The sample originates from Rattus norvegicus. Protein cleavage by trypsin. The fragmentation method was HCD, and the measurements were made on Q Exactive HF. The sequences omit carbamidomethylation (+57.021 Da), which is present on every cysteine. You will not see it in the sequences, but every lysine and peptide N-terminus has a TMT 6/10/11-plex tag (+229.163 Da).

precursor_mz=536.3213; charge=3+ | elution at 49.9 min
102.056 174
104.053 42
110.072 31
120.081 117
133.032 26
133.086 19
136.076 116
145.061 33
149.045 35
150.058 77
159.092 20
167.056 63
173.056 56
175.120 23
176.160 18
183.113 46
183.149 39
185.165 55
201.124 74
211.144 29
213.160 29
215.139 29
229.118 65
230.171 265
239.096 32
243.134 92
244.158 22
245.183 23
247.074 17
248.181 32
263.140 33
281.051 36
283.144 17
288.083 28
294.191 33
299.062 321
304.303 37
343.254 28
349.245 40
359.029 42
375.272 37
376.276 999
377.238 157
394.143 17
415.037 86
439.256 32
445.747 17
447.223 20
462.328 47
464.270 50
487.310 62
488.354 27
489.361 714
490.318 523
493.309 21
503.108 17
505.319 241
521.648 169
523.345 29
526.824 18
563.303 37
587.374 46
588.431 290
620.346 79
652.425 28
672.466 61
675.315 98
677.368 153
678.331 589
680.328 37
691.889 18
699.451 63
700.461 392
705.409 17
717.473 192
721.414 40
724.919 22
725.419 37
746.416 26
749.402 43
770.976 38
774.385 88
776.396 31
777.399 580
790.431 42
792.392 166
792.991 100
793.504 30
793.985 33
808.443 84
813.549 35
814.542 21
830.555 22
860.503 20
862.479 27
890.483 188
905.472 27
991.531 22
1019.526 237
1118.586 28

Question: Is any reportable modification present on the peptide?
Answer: No.

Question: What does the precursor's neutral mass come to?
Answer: Taking the proton mass 1.00728 off the m/z and then multiplying by 3 gives 1605.942 Da.

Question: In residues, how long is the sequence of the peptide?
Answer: The peptide is 10 residues long.

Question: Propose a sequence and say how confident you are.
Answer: FGEDVLEVIK
Probability: 99%

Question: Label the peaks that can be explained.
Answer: y1 = 376.276, y2 = 489.361, b4 = 678.331, b5 = 777.399, y3 = 588.431, whole tag = 230.171, b7 = 1019.526, y4 = 717.473, b6 = 890.483, imm E = 102.056, b1 = 377.238, imm F = 120.081, internal LE = 243.134, internal EV-28 = 201.124, internal EV = 229.118, internal VL-28 = 185.165, a5 = 749.402, a1 = 349.245, b3 = 563.303, internal LE-28 = 215.139, internal VL = 213.160, b8 = 1118.586, y2^2 = 245.183, y5 = 830.555, a7 = 991.531

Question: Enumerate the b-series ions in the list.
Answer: b1, b3, b4, b5, b6, b7 and b8.

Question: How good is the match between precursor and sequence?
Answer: The expected m/z is 536.3201, making the error +2.3 ppm.

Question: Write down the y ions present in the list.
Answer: y1, y2, y3, y4 and y5.